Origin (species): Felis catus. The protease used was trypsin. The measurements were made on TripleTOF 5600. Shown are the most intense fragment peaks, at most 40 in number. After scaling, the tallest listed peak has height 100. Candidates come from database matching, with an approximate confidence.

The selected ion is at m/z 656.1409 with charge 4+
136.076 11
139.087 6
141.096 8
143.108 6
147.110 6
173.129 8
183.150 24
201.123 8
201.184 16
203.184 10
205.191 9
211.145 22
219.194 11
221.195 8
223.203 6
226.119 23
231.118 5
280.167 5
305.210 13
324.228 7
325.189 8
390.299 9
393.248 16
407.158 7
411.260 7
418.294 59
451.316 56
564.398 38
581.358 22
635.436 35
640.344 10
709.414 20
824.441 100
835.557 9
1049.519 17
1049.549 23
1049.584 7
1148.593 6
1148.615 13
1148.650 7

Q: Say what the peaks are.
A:
y1 +K(itraq8) 451.316
y2 +L 564.398
y3 +A 635.436
y5 +SI 835.557
b1 +(itraq8)-I 418.294
b2 +Y 581.358
b3 +Q 709.414
b4 +D 824.441
b6 +PQ 1049.549
b7 +V 1148.615
a1 390.299
int IS-CO 173.129
int PL-CO 183.150
int IS 201.123
int PL 211.145
int PQ 226.119
int PLI 324.228
int PLIS 411.260
int PQVMLA 640.344
imm. Y 136.076
intact tag 305.210

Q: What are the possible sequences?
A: (itraq8)-IYQDPQVMLAPLISIALK(itraq8) [secure]

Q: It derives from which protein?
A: Phosphoglucomutase 1 (PGM1, A0ABI7YEA0), residues 546 to 563.

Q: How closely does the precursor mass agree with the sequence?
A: We calculate m/z 656.1445, so the error is -5.4 ppm.

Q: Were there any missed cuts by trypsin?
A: There are none.